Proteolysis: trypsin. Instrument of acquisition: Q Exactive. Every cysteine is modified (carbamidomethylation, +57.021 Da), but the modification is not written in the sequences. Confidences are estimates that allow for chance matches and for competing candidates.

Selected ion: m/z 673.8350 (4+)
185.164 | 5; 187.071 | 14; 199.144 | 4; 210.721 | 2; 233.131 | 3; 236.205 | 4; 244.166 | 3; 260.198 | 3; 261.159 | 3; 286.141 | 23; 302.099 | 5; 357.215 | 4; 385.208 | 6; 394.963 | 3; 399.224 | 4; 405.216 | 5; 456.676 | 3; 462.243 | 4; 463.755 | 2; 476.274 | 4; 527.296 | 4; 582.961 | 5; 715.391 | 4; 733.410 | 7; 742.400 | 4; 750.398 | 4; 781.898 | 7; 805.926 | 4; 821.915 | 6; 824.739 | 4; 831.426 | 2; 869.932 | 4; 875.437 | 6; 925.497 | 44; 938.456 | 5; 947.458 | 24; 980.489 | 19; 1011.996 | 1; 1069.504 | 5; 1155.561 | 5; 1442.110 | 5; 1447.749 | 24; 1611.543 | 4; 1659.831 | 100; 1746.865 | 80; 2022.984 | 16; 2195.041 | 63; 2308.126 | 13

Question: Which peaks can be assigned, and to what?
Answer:
m/z 187.071: b(2)
m/z 199.144: int VV
m/z 286.141: b(3)
m/z 302.099: int GDE
m/z 357.215: y(3)-H2O
m/z 385.208: b(4)
m/z 476.274: y(4)
m/z 582.961: y(15)³⁺
m/z 715.391: y(6)-H2O
m/z 733.410: y(6)
m/z 781.898: y(13)²⁺
m/z 821.915: y(14)-NH3²⁺
m/z 938.456: y(16)-H2O²⁺
m/z 947.458: y(16)²⁺
m/z 1011.996: y(17)²⁺
m/z 1069.504: y(18)²⁺
m/z 1447.749: y(12)
m/z 1659.831: y(14)
m/z 1746.865: y(15)
m/z 2022.984: y(17)
m/z 2195.041: y(19)
m/z 2308.126: y(20)

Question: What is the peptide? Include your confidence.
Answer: GEVVLGDEFSPDGSRLWDKETLDK (99%)

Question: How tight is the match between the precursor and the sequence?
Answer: The m/z calculates to 673.8330, so the error is +3.0 ppm.

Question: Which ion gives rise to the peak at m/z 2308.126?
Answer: m/z 2308.126 is assigned as y(20), that is, the last 20 residues (LGDEFSPDGSRLWDKETLDK), charge 1+.

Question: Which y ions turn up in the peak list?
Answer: y4, y6, y12, y13, y14, y15, y16, y17, y18, y19 and y20.

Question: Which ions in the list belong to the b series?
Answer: b2, b3 and b4.